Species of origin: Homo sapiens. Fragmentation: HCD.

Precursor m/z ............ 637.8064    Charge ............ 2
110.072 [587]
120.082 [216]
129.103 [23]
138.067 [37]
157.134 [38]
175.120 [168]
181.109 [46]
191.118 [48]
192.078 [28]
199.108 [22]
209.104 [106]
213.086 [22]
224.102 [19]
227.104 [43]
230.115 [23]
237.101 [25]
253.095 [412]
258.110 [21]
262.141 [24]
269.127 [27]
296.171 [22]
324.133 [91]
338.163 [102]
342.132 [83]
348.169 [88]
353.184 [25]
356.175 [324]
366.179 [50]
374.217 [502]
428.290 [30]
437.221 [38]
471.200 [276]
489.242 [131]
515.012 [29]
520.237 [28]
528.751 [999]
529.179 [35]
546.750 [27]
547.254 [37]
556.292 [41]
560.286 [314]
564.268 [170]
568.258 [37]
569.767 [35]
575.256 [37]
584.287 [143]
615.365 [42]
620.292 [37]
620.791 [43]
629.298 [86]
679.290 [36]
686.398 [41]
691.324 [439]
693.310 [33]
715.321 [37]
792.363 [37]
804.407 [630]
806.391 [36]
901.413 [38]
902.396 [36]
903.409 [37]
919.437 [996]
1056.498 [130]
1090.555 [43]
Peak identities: 110.072 -> H immonium, 120.082 -> F immonium, 175.120 -> y1, 181.109 -> internal AH-CO, 191.118 -> a2, 209.104 -> internal AH, 253.095 -> internal HD, 258.110 -> internal ADA, 324.133 -> internal AHD, 338.163 -> b3-H2O, 356.175 -> b3, 366.179 -> internal HDL, 374.217 -> y3, 471.200 -> b4, 489.242 -> y4, 520.237 -> y9-NH3^2, 528.751 -> y9^2, 556.292 -> a5, 560.286 -> y5, 564.268 -> y10^2, 584.287 -> b5, 629.298 -> p-NH3^2, 691.324 -> y6, 715.321 -> b6, 804.407 -> y7, 919.437 -> y8, 1056.498 -> y9
Sequence: FAHDLMADAQR
Posterior probability: 99%
Lower-ranked matches: none in contention
Formula: C54H83N17O17S
Monoisotopic mass: 1273.5874 Da
Precursor error: +8.5 ppm
Bonds covered: 9 of 10
Protein: Arylsulfatase A (ARSA, P15289)
Residues: 204-214
Taxon: Homo sapiens
Observed mass: 1273.598 Da
Residues whose order the peaks leave open: A9-Q10